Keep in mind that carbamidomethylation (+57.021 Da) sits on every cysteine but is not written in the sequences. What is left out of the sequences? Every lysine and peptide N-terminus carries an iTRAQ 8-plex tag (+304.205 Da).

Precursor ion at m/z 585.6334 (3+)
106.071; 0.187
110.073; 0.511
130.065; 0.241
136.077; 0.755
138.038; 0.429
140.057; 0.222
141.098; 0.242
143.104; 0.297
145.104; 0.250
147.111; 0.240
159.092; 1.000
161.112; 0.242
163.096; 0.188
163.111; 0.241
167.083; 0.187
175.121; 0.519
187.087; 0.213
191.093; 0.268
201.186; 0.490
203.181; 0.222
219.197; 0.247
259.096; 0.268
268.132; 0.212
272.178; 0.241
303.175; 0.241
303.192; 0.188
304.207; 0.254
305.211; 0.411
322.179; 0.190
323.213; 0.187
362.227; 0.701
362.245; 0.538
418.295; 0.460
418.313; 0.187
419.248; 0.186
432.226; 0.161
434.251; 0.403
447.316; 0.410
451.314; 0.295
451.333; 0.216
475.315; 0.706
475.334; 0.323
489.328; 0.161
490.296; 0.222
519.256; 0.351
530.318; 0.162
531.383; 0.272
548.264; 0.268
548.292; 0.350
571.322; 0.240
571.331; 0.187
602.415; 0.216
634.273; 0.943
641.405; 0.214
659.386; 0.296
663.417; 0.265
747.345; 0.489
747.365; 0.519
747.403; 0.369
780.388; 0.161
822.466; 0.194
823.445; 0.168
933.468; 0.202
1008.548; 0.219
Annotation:
136.077 immonium Y
159.092 immonium W
175.121 y1
303.175 y2
305.211 cleaved tag
432.226 y3
447.316 a2
475.315 b2
519.256 y4
634.273 y5
641.405 b4-H2O
747.365 y6
822.466 b5
1008.548 b6
Assignment: GIPSYWIDSEQR (prob. 98%)
Modified residues: only the fixed ones
Molecular formula: C72[13C]7H119N20[15N]O24
Precursor mass error: -9.0 ppm
Intensity explained: 33%
Cleavages seen: 8 of 11
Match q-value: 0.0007
Protein: 4-hydroxy-3-methylbut-2-enyl diphosphate reductase (Ahy_B03g068148, A0A445A8U5)
Residues: 390-401
Organism: Arachis hypogaea
Measured neutral mass: 1753.878 Da
Order taken from the database: G1-I2, P3-Y5

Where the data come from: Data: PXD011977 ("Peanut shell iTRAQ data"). Sampled organism(s): Arachis hypogaea. Conditions of this sample: run type: fraction series; material: shell; extract: high-pH reversed-phase peptide fraction; itraq channels: mixed treatment conditions. Digestion protease: trypsin. The mass spectrometer was TripleTOF 5600.